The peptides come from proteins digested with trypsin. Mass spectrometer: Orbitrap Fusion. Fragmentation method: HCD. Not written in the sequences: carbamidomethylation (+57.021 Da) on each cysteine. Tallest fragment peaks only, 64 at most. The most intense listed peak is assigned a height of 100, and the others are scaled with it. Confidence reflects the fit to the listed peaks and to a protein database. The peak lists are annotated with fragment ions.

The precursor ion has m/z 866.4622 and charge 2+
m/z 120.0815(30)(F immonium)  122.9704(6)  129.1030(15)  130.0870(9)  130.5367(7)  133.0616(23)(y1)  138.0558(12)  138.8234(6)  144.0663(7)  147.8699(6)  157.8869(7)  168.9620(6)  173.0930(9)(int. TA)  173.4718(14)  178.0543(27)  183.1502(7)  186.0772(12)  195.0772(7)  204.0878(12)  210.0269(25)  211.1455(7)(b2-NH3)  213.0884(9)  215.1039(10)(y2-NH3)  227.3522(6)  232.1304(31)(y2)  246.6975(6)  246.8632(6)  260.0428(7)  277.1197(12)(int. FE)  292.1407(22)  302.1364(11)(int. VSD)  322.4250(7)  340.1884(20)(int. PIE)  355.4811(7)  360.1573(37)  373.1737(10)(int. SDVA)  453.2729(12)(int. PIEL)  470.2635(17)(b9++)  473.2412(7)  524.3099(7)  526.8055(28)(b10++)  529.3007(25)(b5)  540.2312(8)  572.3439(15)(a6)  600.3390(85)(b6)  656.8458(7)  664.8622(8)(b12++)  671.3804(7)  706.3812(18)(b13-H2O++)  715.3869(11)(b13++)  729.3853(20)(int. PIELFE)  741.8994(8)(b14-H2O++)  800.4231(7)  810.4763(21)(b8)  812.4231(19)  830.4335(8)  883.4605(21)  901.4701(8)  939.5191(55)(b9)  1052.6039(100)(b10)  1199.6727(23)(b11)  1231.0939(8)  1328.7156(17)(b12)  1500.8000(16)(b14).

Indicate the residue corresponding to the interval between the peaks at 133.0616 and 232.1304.
They sit 99.0688 apart, and that matches valine (V) (residue mass 99.0684).

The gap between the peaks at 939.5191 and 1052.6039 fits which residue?
The two peaks differ by 113.0848; this matches leucine or isoleucine (L/I), residue mass 113.0841.

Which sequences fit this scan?
KVSDVAPIELFETAVN
Match probability: 99%
Also possible: none found

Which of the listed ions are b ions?
b5, b6, b8, b9, b10, b11, b12, b13 and b14.

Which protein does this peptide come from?
Small ribosomal subunit protein uS7 (rpsG, Q1Q142, Kuenenia stuttgartiensis), residues 53 to 68.

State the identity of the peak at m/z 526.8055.
m/z 526.8055: b10++, the first 10 residues (KVSDVAPIEL), charge 2+.

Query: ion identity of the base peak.
Ion: b10. m/z: 1052.6039. Corresponds to the first 10 residues (KVSDVAPIEL), charge 1+.